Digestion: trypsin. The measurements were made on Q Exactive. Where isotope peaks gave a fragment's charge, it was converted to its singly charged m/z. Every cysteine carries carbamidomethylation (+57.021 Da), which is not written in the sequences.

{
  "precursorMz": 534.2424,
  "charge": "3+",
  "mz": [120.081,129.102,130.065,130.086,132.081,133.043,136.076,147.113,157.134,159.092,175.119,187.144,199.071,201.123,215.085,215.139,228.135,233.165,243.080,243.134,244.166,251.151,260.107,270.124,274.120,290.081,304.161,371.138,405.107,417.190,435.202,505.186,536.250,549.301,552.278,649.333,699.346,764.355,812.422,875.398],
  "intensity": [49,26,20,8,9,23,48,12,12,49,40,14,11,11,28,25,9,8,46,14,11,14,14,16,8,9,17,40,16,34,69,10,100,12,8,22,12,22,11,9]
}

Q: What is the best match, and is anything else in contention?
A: WTFLCEDLTMER, 99%

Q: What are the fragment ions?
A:
* 175.119 = y1
* 304.161 = y2
* 536.250 = y4
* 649.333 = y5
* 764.355 = y6
* 435.202 = b3
* 875.398 = y7-H2O
* 270.124 = b2-H2O
* 417.190 = b3-H2O
* 187.144 = internal-LT-CO
* 215.139 = internal-LT
* 274.120 = internal-LC
* 290.081 = internal-CE
* 405.107 = internal-CED
* 120.081 = immonium F
* 133.043 = immonium C(cam)
* 159.092 = immonium W

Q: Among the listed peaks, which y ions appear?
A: y1, y2, y4, y5 and y6.